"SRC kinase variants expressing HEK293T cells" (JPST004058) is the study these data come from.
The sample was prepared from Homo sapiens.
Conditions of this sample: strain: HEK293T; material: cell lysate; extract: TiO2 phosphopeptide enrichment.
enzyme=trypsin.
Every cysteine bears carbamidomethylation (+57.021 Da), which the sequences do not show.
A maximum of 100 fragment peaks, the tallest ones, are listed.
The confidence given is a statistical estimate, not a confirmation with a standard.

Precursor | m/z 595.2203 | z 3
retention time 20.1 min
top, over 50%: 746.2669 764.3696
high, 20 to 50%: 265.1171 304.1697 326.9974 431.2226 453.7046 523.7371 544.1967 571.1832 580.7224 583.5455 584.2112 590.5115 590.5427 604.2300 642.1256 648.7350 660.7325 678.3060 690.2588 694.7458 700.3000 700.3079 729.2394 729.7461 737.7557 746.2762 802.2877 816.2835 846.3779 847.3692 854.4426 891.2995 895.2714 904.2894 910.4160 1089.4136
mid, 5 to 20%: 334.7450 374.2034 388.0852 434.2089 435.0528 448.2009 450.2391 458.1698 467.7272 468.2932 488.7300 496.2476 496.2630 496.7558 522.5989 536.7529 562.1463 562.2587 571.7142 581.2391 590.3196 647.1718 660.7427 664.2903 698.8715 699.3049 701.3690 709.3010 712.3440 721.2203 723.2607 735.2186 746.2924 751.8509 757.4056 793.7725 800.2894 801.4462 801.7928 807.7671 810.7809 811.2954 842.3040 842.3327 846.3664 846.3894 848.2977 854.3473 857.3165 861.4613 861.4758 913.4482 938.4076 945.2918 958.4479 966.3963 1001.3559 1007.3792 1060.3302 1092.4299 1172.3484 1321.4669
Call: YENGCAY[Phospho]FHEEER
Confidence: very high, 99%
Calculated mass: 1782.6345 Da | Backbone bonds with an ion: 7 of 12 | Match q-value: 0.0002 | Order taken from the database: N3-G4, H9-R13
Annotation: 265.1171 is a2; 571.7142 is y8-H2O++; 580.7224 is y8++; 660.7427 is y9++; 699.3049 is y5; 737.7557 is y11-NH3++; 746.2669 is y11++; 801.7928 is y12-H2O++; 802.2877 is y12-NH3++; 810.7809 is y12++; 846.3779 is y6; 1089.4136 is y7